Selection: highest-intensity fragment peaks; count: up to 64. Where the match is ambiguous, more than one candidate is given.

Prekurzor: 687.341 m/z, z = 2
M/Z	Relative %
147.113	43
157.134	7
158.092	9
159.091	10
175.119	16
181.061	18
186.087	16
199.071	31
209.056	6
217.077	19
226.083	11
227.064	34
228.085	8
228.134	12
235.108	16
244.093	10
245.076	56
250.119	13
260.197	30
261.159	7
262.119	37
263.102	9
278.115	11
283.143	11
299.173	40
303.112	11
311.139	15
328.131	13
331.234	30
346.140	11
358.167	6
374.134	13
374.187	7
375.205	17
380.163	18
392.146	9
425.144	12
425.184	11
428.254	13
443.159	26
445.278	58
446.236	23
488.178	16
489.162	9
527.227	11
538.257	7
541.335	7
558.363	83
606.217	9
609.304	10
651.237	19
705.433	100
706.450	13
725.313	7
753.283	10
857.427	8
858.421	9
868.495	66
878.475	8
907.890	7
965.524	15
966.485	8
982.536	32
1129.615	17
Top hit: EN(deam)FNYFLNALK
ID confidence: 95%
PTMs: deamidation on N2 | Theoretical neutral mass: 1372.6663 Da | Matched intensity: 69% | Backbone bonds with an ion: 9 of 10 | Measured neutral mass: 1372.667 Da | Stretches of unproven order: E1-N2
Ion assignments: 705.43 [y6], 558.36 [y5], 868.50 [y7], 445.28 [y4], 245.08 [b2], 147.11 [y1], 299.17 [internal-LNA], 262.12 [internal-FN], 227.06 [b2-H2O], 982.54 [y8], 331.23 [y3], 260.20 [y2], 651.24 [b5-H2O], 375.21 [internal-FLN], 1129.62 [y9], 186.09 [internal-NA], 235.11 [internal-N(deam)F-CO], 488.18 [b4-H2O], 311.14 [internal-YF], 428.25 [y4-NH3], 250.12 [internal-NY-CO], 374.13 [b3-H2O], 228.13 [internal-LN], 278.12 [internal-NY], 283.14 [internal-YF-CO], 425.18 [internal-FNY], 158.09 [internal-NA-CO], 263.10 [internal-N(deam)F], 489.16 [b4-NH3], 392.15 [b3], 261.16 [internal-FL], 541.34 [y5-NH3]

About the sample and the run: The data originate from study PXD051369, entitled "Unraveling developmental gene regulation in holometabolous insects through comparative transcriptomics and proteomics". The specimen is from Bombyx mori. Conditions of this sample: material: whole animal; time: pupa, day 3 post-pupation; stage: pupa. Protease used: trypsin. MS2 spectra: HCD, acquired on Orbitrap Exploris 480.